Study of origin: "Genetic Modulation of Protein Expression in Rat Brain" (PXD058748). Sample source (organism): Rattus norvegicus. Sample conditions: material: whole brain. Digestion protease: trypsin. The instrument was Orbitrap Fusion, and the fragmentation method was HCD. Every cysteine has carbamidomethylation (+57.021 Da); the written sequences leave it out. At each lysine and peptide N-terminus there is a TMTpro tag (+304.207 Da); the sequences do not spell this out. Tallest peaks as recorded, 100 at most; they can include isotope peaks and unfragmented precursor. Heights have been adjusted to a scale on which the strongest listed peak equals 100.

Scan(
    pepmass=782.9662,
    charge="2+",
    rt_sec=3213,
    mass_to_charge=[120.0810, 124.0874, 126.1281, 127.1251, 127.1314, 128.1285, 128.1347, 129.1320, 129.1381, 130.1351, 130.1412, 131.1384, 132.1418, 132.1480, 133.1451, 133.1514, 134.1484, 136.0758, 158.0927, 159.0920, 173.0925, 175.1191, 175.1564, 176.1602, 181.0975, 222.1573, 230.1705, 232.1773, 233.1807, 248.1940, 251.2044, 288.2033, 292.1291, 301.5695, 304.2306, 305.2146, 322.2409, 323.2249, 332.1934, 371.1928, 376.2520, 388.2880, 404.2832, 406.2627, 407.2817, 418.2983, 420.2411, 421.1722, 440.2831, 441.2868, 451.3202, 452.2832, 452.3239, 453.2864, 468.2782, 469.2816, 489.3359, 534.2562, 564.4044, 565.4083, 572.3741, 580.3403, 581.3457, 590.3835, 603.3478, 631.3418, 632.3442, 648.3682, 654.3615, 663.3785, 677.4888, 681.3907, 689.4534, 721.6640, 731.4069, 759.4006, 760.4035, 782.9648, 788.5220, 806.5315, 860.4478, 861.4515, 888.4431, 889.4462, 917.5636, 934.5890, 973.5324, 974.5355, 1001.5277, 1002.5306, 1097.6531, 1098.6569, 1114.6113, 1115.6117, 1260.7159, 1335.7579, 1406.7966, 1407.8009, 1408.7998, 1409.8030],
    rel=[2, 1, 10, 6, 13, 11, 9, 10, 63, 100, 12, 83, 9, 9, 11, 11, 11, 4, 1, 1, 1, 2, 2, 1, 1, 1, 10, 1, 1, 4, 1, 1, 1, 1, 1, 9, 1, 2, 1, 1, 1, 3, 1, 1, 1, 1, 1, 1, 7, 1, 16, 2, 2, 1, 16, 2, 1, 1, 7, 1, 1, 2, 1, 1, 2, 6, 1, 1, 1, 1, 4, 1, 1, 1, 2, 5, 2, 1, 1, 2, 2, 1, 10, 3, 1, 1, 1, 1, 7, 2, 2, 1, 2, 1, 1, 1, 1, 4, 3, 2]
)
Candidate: YYQELLK
Posterior probability: 99%
Elemental formula: C62[13C]14H119N11[15N]4O19; Monoisotopic mass: 1563.9158 Da; Mass error: +1.3 ppm; Matched intensity: 89%; Bond coverage: 6 of 6; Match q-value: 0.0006; Protein's organism: Rattus norvegicus; Measured neutral mass: 1563.918 Da; Order taken from the database: none
Labelled peaks: 130.14 reporter ion, 131.14 reporter ion, 129.14 reporter ion, 451.32 y(1), 468.28 b(1), 127.13 reporter ion, 130.14 reporter ion, 128.13 reporter ion, 134.15 reporter ion, 133.15 reporter ion, 133.15 reporter ion, 888.44 b(4), 126.13 reporter ion, 129.13 reporter ion, 132.14 reporter ion, 128.13 reporter ion, 305.21 whole tag, 132.15 reporter ion, 440.28 a(1), 1001.53 b(5), 564.40 y(2), 127.13 reporter ion, 631.34 b(2), 759.40 b(3), 677.49 y(3), 136.08 imm. Y, 889.45 b(4) M+1, 1002.53 b(5) M+1, 1114.61 b(6), 603.35 a(2), 469.28 b(1) M+1, 452.32 y(1) M+1, 860.45 a(4), 806.53 y(4), 760.40 b(3) M+1, 1097.65 y(6), 731.41 a(3), 421.17 internal YQE, 973.53 a(5), 292.13 internal YQ, 1115.61 b(6) M+1, 441.29 a(1) M+1, 934.59 y(5), 534.26 internal YQEL, 782.96 precursor²⁺, 632.34 b(2) M+1, 565.41 y(2) M+1, 788.52 y(4)-H2O, 974.54 a(5) M+1, 371.19 internal QEL, 1098.66 y(6) M+1, 861.45 a(4) M+1, 917.56 y(5)-NH3